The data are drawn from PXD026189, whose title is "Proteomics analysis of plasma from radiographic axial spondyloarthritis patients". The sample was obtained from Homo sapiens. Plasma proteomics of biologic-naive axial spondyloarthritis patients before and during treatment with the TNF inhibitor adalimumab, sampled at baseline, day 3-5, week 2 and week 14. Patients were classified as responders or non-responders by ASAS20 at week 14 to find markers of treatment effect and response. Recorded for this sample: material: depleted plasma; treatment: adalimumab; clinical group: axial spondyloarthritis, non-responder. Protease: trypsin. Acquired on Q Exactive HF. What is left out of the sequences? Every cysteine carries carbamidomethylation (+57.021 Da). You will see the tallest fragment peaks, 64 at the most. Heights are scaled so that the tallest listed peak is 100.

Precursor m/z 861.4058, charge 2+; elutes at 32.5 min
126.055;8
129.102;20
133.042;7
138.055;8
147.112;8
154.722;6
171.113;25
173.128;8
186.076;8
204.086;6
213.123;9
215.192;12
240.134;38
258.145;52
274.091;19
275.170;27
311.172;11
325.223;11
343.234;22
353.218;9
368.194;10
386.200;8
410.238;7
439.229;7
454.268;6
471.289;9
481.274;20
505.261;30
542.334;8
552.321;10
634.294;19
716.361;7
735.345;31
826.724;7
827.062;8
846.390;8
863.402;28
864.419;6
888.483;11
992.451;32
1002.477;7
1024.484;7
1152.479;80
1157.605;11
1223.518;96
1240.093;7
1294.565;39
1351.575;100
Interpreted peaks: 147.112 = y1 +K, 275.170 = y3 +GA, 505.261 = y5 +TE, 634.294 = y6 +Q(deam), 735.345 = y7 +T, 863.402 = y8 +Q, 992.451 = y9 +E, 1152.479 = y10 +C, 1223.518 = y11 +A, 1294.565 = y12 +A, 1351.575 = y13 +G, 171.113 = b2 +LG, 258.145 = b3 +S, 129.102 = y1-H2O, 386.200 = y4-H2O, 846.390 = y8-NH3, 240.134 = b3-H2O, 353.218 = b4-H2O, 410.238 = b5-H2O, 481.274 = b6-H2O, 552.321 = b7-H2O, 133.042 = immonium C(cam)
Putative peptide: LGSLGAACEQTQ(deam)TEGAK
Match confidence: 0.98
PTMs: deamidation on Q12
Elemental formula: C69H116N20O29S
Calculated monoisotopic mass: 1720.7938 Da
Precursor mass error: +1.9 ppm
Bonds covered: 13 of 16
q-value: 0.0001
Protein: Complement component C8 alpha chain (C8A, P07357)
Protein positions: 521-537
Taxon: Homo sapiens
Residues whose order the peaks leave open: L1-G2, T13-E14, G15-A16